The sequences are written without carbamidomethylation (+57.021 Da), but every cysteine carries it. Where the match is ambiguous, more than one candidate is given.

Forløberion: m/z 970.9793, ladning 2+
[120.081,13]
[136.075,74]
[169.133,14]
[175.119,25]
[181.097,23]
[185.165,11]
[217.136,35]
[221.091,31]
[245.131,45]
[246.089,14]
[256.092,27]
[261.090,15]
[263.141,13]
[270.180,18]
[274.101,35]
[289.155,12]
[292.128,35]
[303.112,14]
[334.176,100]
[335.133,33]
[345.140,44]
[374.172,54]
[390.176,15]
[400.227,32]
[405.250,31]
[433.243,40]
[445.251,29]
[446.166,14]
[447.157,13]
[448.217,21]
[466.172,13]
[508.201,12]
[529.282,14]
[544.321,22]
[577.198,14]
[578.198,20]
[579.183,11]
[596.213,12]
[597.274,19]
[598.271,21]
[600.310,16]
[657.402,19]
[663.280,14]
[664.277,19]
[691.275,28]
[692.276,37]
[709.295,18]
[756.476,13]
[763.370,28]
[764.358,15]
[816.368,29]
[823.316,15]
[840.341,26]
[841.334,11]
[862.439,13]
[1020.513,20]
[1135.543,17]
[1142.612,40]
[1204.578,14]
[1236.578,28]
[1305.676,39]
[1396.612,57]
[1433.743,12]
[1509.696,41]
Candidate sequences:
1. DSAAYQYGDDVVIVAAQR (fairly confident, 90%)
Formula: C84H129N23O30 | Monoisotopic mass: 1939.9276 Da | Mass error: +8.5 ppm | Bond coverage: 10 of 17 | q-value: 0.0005 | Protein: 3-ketoacyl-CoA thiolase 1, peroxisomal (KAT1, Q8LF48) | Location: 34-51 | Protein's organism: Arabidopsis thaliana | Precursor neutral mass: 1939.944 Da
Fragment matches: Y immonium at 136.075 | y1 at 175.119 | b3-H2O at 256.092 | b3 at 274.101 | b4 at 345.140 | y4 at 445.251 | b5 at 508.201 | y5 at 544.321 | y6 at 657.402 | y7 at 756.476 | y11 at 1142.612 | y12 at 1305.676 | y13 at 1433.743

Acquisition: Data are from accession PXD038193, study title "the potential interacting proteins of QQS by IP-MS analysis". The sample was sourced from Arabidopsis thaliana. Anthers at flower stages 12-15 were collected; proteins were immunoprecipitated via the FLAG or GFP tag and analysed by LC-MS/MS on an LTQ instrument. Experimental condition: material: anthers; time: flower stage 12-15; genotype: wild type; extract: anti-FLAG immunoprecipitation. Cleaved with trypsin. MS instrument: LTQ | fragmentation: HCD.